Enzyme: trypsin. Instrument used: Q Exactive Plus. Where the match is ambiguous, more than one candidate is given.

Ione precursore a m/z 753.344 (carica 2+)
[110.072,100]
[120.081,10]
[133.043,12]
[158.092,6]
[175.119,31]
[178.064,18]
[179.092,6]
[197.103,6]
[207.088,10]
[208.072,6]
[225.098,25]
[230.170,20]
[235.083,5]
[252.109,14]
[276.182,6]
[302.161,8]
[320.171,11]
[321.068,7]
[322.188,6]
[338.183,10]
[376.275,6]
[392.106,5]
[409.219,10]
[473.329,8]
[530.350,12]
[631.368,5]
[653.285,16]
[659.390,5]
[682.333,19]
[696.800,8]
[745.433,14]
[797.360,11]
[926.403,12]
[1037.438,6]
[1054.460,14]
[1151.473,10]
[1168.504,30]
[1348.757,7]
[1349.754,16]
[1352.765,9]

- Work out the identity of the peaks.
  * 110.07 = immonium H
* 120.08 = immonium F
* 133.04 = immonium C(cam)
* 158.09 = y1-NH3+
* 175.12 = y1+
* 197.10 = internal SH-CO
* 207.09 = internal SH-H2O
* 225.10 = internal SH
* 252.11 = internal HN
* 320.17 = b3-H2O+
* 322.19 = y2+
* 338.18 = b3+
* 409.22 = y3+
* 653.29 = y10++
* 682.33 = y5+
* 696.80 = y11++
* 797.36 = y6+
* 926.40 = y7+
* 1037.44 = y8-NH3+
* 1054.46 = y8+
* 1151.47 = y9-NH3+
* 1168.50 = y9+

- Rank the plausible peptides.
  ISHNQEDC[Carbamidomethyl]ISFR
Probability correct: 99%

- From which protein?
  Complement C3 (C3, A0A8C0NYP3), residues 1501 to 1512.